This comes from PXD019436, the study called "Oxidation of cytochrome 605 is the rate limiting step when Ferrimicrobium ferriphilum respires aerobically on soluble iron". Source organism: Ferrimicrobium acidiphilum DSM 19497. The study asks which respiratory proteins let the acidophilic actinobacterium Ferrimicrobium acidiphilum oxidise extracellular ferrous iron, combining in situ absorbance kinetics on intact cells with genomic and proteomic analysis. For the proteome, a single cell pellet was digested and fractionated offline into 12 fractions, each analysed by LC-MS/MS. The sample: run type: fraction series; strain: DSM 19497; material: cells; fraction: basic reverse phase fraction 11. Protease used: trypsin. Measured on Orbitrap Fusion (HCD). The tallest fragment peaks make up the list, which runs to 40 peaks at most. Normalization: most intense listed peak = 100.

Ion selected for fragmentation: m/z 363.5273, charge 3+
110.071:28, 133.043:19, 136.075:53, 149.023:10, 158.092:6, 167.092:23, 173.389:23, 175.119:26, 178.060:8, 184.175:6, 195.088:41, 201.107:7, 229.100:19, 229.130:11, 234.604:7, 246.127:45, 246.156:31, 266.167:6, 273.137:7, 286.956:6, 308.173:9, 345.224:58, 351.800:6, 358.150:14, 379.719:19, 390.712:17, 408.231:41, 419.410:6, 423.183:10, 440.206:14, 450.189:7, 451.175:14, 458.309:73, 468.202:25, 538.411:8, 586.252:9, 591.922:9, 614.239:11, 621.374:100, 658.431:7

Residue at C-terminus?
R (arginine).

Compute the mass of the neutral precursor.
(m/z − 1.00728) × 3 = 1087.560 Da.

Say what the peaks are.
imm H (110.071), a1 (133.043), imm Y (136.075), y1-NH3 (158.092), internal GH-CO (167.092), y1 (175.119), internal GH (195.088), y2-NH3 (229.130), b4^2 (234.604), a2 (246.127), y2 (246.156), internal LGH (308.173), y3 (345.224), internal GHY (358.150), y6^2 (379.719), y7^2 (408.231), a4 (440.206), b4-H2O (450.189), y4 (458.309), b4 (468.202), y5 (621.374)

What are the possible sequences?
C[Carbamidomethyl]LGHYLVAR (confidence 0.99)

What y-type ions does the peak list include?
y1, y2, y3, y4, y5, y6 and y7.

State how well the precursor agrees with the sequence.
+0.4 ppm, based on a calculated m/z of 363.5272.

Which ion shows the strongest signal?
The peak at m/z 621.374 is the ion y5, which here means the last 5 residues (YLVAR), charge 1+.

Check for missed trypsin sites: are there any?
None were missed.